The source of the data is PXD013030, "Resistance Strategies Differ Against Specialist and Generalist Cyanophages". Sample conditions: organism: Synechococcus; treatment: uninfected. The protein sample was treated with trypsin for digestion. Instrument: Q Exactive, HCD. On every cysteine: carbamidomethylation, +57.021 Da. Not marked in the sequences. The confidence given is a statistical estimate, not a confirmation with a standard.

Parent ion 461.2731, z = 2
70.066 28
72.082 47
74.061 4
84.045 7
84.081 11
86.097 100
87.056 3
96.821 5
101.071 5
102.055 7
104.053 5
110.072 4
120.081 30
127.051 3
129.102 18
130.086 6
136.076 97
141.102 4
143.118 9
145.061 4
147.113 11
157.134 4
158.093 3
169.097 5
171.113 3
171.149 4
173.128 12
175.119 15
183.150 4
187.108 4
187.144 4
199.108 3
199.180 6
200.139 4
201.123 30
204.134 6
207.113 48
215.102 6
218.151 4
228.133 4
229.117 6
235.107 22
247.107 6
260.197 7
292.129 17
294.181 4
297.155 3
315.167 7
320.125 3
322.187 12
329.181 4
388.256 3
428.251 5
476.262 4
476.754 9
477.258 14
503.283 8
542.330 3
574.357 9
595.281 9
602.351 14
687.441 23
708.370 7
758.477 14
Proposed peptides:
#1 YALNTVLK (confidence 98%)
Modifications: none
Formula: C43H72N10O12
Precursor mass error: -1.6 ppm
Share of listed intensity explained: 62%
Backbone bonds with an ion: 5 of 7
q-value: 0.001
Order not fixed by the main ion series: N4-V6
Fragment assignments: {"147.113": "y1", "260.197": "y2", "574.357": "y5", "687.441": "y6", "758.477": "y7", "235.107": "b2", "129.102": "y1-H2O", "130.086": "y1-NH3", "207.113": "a2", "173.128": "internal TV-CO", "200.139": "internal LN-CO", "201.123": "internal TV", "228.133": "internal LN", "297.155": "internal NTV-H2O", "315.167": "internal NTV", "329.181": "internal LNT", "428.251": "internal LNTV", "72.082": "imm(V)", "74.061": "imm(T)", "84.081": "imm(K-NH3)", "86.097": "imm(L/I)", "87.056": "imm(N)", "136.076": "imm(Y)"}